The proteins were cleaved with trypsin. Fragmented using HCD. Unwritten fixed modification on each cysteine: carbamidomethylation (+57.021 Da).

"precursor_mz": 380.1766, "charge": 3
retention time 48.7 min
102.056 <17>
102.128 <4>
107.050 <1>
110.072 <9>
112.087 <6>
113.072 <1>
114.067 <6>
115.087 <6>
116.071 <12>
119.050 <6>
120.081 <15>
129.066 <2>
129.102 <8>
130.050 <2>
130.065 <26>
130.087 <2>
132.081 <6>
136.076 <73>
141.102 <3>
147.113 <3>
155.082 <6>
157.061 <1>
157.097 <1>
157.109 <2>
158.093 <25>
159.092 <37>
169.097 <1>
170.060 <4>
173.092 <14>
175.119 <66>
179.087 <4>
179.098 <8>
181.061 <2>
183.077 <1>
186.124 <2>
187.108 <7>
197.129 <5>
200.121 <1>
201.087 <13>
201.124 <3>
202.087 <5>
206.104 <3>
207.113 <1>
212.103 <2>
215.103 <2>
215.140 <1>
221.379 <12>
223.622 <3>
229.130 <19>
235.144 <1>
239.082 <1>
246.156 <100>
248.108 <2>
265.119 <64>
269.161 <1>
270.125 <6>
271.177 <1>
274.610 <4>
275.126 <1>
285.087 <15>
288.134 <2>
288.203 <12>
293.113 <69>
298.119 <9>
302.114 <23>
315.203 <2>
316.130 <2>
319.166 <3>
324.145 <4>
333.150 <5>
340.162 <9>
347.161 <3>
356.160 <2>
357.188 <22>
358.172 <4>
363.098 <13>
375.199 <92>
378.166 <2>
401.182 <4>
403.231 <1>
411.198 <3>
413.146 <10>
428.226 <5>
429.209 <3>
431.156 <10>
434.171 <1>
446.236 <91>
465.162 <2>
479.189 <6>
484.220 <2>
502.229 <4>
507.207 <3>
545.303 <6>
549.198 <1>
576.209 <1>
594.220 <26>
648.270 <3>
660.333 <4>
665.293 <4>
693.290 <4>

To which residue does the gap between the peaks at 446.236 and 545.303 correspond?
The difference is 99.067, which corresponds to valine (V), residue mass 99.068.

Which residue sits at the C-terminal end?
R, arginine.

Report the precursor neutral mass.
It is 1137.508 Da, since (m/z − 1.00728) × 3 gives that value.

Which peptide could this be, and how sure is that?
  YEWDVAEAR: 99%

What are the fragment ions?
102.056 is immonium E, 112.087 is immonium R-NH3, 136.076 is immonium Y, 157.109 is y1-H2O, 158.093 is y1-NH3, 159.092 is immonium W, 173.092 is internal-AE-CO, 175.119 is y1, 179.098 is y3-H2O++, 183.077 is internal-AE-H2O, 187.108 is internal-DV-CO, 201.087 is internal-AE, 215.103 is internal-DV, 223.622 is y4++, 229.130 is y2-NH3, 246.156 is y2, 265.119 is a2, 288.134 is internal-EW-CO, 293.113 is b2, 298.119 is internal-EW-H2O, 302.114 is internal-WD, 316.130 is internal-EW, 357.188 is y3-H2O, 358.172 is y3-NH3, 375.199 is y3, 401.182 is internal-WDV, 413.146 is internal-EWD-H2O, 428.226 is y4-H2O, 429.209 is y4-NH3, 431.156 is internal-EWD, 446.236 is y4, 479.189 is b3, 545.303 is y5, 576.209 is b4-H2O, 594.220 is b4, 660.333 is y6, 665.293 is a5, 693.290 is b5

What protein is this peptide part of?
Elongation factor 2 (EEF2, P13639), residues 639 to 647.

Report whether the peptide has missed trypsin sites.
None.

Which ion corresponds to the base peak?
Assignment for m/z 246.156: y2, i.e. the last 2 residues (AR), charge 1+.